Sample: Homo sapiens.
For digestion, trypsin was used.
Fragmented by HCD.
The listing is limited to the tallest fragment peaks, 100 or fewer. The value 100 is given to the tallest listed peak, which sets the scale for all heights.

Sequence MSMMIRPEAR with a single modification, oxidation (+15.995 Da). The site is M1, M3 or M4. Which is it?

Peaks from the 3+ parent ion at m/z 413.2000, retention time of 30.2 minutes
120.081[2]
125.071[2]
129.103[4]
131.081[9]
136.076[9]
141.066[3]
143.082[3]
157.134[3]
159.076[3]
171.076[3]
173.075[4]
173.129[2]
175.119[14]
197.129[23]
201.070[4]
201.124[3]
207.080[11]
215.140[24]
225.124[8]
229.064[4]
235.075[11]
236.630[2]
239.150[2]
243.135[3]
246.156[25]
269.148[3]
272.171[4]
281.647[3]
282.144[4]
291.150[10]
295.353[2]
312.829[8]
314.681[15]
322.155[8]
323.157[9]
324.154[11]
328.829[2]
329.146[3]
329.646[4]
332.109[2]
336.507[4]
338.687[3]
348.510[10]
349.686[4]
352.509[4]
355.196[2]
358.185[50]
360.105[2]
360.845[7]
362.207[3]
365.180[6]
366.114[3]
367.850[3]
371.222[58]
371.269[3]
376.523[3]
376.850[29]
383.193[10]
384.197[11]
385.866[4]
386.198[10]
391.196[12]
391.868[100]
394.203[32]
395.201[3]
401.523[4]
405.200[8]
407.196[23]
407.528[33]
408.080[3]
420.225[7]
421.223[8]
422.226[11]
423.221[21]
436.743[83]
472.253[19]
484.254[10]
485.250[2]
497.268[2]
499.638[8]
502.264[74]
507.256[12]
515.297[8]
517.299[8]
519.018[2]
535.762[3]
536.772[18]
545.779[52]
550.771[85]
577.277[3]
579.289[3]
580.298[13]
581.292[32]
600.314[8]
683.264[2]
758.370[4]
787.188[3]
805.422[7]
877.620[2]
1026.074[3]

Modification site M1, peptide M(+15.99)SMMIRPEAR. ion(s): b2 at 235.075, y8++ at 502.264 and y9++ at 545.779 | fits: M1 | does not fit: M3. When tested against y7++ at 436.743, y8++ at 502.264 and y9++ at 545.779, the placement at M1 holds and the placement at M4 does not.

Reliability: 99%
Peak assignments:
* 175.12 = y1
* 246.16 = y2
* 472.25 = y4
* 236.63 = y4++
* 314.68 = y5++
* 371.22 = y6++
* 436.74 = y7++
* 502.26 = y8++
* 545.78 = y9++
* 235.08 = b2
* 366.11 = b3
* 536.77 = y9-H2O++
* 171.08 = b2-CH4SO
* 207.08 = a2
* 391.87 = prec-CH4SO+++
* 407.20 = prec-H2O+++
* 407.53 = prec-NH3+++